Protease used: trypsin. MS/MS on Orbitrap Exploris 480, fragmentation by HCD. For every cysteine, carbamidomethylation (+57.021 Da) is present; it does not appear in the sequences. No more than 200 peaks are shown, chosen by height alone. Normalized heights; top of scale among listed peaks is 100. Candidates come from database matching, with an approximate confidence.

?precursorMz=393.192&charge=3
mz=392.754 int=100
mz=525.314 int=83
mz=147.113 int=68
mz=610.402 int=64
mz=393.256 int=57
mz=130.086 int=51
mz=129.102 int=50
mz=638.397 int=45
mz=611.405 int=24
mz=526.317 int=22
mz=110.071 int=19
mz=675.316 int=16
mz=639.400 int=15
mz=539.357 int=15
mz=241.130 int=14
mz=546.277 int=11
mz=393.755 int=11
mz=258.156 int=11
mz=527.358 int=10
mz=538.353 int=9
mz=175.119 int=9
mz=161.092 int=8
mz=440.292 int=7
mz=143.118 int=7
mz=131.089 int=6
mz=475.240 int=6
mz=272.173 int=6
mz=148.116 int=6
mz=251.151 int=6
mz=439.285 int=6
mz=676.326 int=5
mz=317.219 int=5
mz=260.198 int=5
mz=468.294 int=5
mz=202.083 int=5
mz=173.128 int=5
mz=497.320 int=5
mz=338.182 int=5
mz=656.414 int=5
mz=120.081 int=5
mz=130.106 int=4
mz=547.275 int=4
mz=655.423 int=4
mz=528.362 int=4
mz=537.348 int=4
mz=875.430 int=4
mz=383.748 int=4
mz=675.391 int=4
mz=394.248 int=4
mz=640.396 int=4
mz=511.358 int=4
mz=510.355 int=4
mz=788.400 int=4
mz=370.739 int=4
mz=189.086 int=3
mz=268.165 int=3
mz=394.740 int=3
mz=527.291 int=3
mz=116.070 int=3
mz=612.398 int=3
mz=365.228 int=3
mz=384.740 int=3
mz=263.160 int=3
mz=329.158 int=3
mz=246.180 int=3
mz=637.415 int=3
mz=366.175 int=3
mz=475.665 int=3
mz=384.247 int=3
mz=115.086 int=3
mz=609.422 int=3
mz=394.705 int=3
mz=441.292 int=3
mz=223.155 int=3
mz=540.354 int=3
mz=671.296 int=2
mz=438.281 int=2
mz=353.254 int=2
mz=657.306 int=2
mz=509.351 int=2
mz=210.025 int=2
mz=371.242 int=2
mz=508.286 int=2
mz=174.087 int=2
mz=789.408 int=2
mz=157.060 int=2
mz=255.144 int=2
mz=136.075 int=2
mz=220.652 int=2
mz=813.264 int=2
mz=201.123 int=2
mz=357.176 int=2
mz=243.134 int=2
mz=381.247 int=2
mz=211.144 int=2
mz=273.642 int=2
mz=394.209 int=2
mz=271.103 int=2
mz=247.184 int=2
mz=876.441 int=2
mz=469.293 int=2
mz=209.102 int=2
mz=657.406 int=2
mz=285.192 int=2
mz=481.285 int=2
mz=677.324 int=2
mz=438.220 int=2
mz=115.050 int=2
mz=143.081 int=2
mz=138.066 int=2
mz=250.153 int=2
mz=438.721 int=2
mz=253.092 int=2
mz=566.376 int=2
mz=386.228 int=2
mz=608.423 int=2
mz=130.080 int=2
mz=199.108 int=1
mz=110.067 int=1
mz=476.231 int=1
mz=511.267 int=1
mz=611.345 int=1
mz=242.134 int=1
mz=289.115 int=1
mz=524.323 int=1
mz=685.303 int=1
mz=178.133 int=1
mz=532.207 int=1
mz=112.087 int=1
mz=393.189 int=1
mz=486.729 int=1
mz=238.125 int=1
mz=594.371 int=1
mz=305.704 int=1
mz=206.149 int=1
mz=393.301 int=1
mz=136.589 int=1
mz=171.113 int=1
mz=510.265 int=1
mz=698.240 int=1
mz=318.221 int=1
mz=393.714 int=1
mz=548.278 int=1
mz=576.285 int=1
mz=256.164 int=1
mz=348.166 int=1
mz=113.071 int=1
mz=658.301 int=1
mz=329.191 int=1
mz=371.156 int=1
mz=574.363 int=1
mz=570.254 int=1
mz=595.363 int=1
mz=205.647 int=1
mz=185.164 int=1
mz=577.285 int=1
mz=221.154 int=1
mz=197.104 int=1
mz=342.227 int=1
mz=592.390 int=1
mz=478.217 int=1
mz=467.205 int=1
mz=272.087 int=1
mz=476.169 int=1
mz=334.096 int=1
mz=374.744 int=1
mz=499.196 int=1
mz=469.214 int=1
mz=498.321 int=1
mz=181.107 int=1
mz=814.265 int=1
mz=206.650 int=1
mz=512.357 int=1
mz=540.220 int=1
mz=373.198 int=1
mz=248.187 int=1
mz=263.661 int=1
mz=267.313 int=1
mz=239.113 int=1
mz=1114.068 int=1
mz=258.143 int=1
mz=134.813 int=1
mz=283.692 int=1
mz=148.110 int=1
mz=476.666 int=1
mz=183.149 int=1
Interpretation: TSNSLEAHYR (prob. 90%)
Elemental formula: C49H76N16O18
Theoretical neutral mass: 1176.5523 Da
Share of listed intensity explained: 11%
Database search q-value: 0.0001
Observed mass: 1176.554 Da
Annotated peaks:
- immonium H, 110.071
- y5, 675.316
- y4, 546.277
- y1, 175.119
- a2, 161.092
- y3, 475.240
- y2, 338.182
- y4 isotope, 547.275
- y7, 875.430
- y6, 788.400
- b2, 189.086
- y5-H2O²⁺, 329.158
- y5-H2O, 657.306
- y6 isotope, 789.408
- immonium Y, 136.075
- y4²⁺, 273.642
- y7 isotope, 876.441
- y7²⁺, 438.220
- y7²⁺ isotope, 438.721
- b7-H2O, 685.303
- immonium R-NH3, 112.087
- p³⁺, 393.189
- y8-NH3²⁺, 486.729
- y3²⁺, 238.125
- y4 2nd isotope, 548.278
- y5-NH3, 658.301